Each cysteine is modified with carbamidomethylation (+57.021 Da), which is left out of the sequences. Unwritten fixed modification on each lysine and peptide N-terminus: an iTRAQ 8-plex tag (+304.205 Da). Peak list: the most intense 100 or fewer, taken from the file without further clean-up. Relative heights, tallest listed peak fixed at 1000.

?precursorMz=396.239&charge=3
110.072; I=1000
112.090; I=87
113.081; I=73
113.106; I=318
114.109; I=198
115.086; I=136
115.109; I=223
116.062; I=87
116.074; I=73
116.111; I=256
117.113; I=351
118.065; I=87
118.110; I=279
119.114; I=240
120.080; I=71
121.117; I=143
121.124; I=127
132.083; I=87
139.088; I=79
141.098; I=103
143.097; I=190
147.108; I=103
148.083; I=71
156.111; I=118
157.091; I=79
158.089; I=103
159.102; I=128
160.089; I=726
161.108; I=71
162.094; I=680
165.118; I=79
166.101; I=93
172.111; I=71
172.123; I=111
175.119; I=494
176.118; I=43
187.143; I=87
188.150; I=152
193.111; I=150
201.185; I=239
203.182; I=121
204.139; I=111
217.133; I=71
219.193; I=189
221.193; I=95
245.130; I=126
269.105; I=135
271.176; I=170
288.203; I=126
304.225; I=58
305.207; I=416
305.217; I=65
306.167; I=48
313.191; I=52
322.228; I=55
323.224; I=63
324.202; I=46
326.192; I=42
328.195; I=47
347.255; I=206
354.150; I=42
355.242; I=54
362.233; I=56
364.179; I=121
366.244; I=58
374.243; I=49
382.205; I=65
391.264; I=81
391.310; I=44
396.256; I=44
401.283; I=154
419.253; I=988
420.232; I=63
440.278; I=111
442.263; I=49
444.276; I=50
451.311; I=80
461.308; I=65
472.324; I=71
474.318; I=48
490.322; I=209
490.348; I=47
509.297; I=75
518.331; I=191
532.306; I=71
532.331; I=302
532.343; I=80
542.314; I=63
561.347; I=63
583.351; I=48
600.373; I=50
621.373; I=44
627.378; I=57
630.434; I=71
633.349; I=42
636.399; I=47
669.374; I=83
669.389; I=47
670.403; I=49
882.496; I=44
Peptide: NVHMLLR
P(correct): 99%
Elemental formula: C45[13C]7H91N16[15N]O12S | Matched intensity: 42% | Bonds covered: 6 of 6 | Source protein: Trafficking protein particle complex subunit 10 (Trappc10, Q3TLI0) | Organism: Mus musculus
Fragment ions: 175.119 (y1) | 288.203 (y2) | 401.283 (y3) | 532.331 (y4) | 669.389 (y5) | 419.253 (b1) | 518.331 (b2) | 328.195 (b3^2) | 271.176 (y2-17) | 882.496 (b5-17) | 391.264 (a1) | 490.322 (a2) | 627.378 (a3) | 110.072 (immonium H) | 113.106 (reporter) | 114.109 (reporter) | 115.109 (reporter) | 116.111 (reporter) | 117.113 (reporter) | 118.110 (reporter) | 119.114 (reporter) | 121.117 (reporter)

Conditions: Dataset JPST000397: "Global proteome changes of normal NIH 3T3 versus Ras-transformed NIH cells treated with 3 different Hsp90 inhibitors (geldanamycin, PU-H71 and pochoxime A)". Taxonomy: Mus musculus. Sample details: material: cultured fibroblast cells; time: 24 h treatment; medium: DMEM with 10% fetal bovine serum; mixed in run: normal NIH-3T3 and Ras-transformed NIH-3T3 cells treated with vehicle (DMSO), geldanamycin, PU-H71 or pochoxime A. Digestion was done with trypsin. The peptides were measured on TripleTOF 5600.